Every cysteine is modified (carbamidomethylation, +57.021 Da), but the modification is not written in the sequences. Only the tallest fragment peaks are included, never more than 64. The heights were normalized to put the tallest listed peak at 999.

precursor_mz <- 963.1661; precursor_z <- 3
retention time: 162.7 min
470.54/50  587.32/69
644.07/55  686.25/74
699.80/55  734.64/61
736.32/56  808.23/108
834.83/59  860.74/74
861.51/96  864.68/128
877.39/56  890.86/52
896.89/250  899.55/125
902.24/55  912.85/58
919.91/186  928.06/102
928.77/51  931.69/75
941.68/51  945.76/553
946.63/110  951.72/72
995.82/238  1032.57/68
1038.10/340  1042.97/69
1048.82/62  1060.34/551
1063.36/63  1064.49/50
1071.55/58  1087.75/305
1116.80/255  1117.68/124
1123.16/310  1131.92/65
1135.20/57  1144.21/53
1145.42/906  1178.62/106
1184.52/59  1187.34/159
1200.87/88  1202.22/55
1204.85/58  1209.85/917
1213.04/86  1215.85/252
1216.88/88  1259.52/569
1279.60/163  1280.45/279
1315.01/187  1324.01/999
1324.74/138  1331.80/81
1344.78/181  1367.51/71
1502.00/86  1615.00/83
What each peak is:
- y10, 1178.62
- y11, 1279.60
- y16++, 896.89
- y17++, 945.76
- y18++, 995.82
- y19++, 1060.34
- y20++, 1116.80
- y21++, 1145.42
- y22++, 1209.85
- y23++, 1259.52
- y24++, 1324.01
- b25++, 1367.51
- y22-H2O++, 1200.87
ID: IQEVEGLEVVAVNDLTDDDMLAHLLK(+8.01) 99%
Precursor neutral mass: 2886.476 Da; Stretches of unproven order: I1-Q2, A11-L15, D17-L25

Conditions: Species sampled: Staphylococcus aureus subsp. aureus str. Newman. Protease used: trypsin. MS/MS fragmentation: CID. Fragments were measured at unit resolution, so match them within 0.5 m/z.